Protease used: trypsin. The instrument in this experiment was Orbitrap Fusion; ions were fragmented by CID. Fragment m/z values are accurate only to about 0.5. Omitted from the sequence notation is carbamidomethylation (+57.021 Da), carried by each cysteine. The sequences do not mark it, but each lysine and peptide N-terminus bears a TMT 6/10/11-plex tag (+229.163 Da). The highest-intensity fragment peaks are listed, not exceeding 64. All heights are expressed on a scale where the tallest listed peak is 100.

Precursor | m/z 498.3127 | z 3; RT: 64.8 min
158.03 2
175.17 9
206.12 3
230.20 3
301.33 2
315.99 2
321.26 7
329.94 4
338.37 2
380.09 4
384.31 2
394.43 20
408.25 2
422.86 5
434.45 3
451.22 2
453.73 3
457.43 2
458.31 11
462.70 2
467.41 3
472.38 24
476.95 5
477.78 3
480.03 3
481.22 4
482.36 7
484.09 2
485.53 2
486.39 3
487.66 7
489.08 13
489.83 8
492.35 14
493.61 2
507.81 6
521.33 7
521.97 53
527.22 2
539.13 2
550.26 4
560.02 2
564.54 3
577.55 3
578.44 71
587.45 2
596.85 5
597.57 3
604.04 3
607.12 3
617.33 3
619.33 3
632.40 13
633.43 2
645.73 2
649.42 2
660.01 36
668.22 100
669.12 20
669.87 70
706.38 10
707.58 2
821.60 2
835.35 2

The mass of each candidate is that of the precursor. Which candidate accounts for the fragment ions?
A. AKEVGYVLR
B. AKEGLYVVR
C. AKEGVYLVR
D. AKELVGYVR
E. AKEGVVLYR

E fits best. For the b and y ions, the match counts are 11 for A, 10 for B, 12 for C, 9 for D and 16 for E.

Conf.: firm
Peaks accounted for:
578.44 b7++
521.97 b6++
660.01 b8++
472.38 b5++
394.43 b3++
492.35 p-H2O+++
632.40 y5-NH3+
706.38 y6+
175.17 y1+
596.85 y8++
550.26 y4+
451.22 y3+
649.42 y5+
707.58 y6+ 13C
633.43 y5-NH3+ 13C
835.35 y7+